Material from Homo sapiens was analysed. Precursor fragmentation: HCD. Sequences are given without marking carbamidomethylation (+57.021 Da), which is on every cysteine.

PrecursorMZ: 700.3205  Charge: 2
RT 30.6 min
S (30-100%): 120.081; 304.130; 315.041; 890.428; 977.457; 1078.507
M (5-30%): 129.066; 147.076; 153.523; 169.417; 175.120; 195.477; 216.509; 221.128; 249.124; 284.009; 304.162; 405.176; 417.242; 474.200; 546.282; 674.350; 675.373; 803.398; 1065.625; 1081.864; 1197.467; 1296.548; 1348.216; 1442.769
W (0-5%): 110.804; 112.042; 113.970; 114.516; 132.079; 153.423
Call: SSFTSSEQELER
Confidence: confident, 99%
Mods: none; Chemical formula: C57H90N16O25; Precursor mass error: +0.1 ppm; Bond coverage: 9 of 11; From protein: Kinectin (KTN1, Q86UP2); Position in protein: 1180-1191; Species: Homo sapiens; Stretches of unproven order: S1-F3
Fragment annotation:
120.081,imm F
147.076,a2
175.120,y1
221.128,int(FT-CO)
249.124,int(FT)
304.130,b3-H2O
304.162,y2
405.176,b4-H2O
417.242,y3
546.282,y4
674.350,y5
803.398,y6
890.428,y7
977.457,y8
1078.507,y9